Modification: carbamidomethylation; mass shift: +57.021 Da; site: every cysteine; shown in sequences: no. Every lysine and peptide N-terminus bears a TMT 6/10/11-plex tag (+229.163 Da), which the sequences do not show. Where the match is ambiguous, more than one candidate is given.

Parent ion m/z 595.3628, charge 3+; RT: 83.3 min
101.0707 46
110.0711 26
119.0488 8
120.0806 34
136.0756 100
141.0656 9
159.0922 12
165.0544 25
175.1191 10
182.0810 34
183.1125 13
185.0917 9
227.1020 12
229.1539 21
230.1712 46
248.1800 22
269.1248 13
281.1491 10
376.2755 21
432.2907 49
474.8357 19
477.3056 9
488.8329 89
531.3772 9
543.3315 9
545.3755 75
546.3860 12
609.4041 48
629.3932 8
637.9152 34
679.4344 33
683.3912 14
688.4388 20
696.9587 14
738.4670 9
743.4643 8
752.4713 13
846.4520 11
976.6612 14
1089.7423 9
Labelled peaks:
182.0810: y1
281.1491: y2
432.2907: b3 2+
976.6612: b4
488.8329: b4 2+
1089.7423: b5
545.3755: b5 2+
609.4041: b6 2+
637.9152: b7 2+
688.4388: b8 2+
752.4713: b9 2+
679.4344: b8-H2O 2+
743.4643: b9-H2O 2+
101.0707: Imm-Q
136.0756: Imm-Y
230.1712: cleaved tag
Proposed sequence: KLYLIQGTQVY
How sure: very strong
Competing matches: none close
Mods: only the fixed ones | Formula: C79[13C]8H140N16[15N]2O21 | Precursor error: +0.9 ppm | Matched intensity: 64% | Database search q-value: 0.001 | Protein: Hemopexin (HPX, Q3SZV7) | Protein positions: 310-320 | Organism: Bos taurus | Neutral mass: 1783.067 Da | Peptide ends: one end was not made by the enzyme | Order not shown by the fragments: K1-Y3

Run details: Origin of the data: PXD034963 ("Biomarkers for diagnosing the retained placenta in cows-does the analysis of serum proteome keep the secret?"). Source organism: Bos taurus. Proteins were subjected to digestion with trypsin. Instrument | Q Exactive.